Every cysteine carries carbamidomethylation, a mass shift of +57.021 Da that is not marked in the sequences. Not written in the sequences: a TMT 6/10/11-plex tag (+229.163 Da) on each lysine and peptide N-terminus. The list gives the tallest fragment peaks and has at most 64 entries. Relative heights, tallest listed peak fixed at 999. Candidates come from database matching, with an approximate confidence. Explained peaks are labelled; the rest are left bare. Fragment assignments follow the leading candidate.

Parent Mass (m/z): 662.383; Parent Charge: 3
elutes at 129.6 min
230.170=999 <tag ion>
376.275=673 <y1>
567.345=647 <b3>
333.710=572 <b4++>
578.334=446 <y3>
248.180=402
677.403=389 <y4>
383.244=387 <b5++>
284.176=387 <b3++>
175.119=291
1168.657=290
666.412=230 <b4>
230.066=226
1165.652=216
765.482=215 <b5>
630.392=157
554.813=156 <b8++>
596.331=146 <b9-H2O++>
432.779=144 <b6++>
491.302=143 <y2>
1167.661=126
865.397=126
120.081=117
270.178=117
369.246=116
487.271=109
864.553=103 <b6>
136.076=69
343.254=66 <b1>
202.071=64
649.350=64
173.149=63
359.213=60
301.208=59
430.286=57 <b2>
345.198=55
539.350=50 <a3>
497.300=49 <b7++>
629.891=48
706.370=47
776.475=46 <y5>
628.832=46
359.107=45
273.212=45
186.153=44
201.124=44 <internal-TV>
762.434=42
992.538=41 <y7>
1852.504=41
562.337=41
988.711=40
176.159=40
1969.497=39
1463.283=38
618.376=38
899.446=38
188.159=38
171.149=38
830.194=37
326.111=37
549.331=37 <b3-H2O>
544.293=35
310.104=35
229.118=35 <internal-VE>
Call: ISHVVVEDTVVSDK, firm, 99%
Calculated monoisotopic mass: 1984.1247 Da | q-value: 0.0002 | Species: Homo sapiens | Order taken from the database: none

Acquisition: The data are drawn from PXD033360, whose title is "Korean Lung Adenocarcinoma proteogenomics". The sample was sourced from Homo sapiens. Recorded for this sample: material: lung tissue; clinical group: never-smoker lung adenocarcinoma without EGFR or ALK alteration; extract: tryptic peptides, high-pH reversed-phase fraction, global proteome; fraction: 10. Proteins were cut into peptides with trypsin. Mass spectrometer Q Exactive, fragmentation HCD.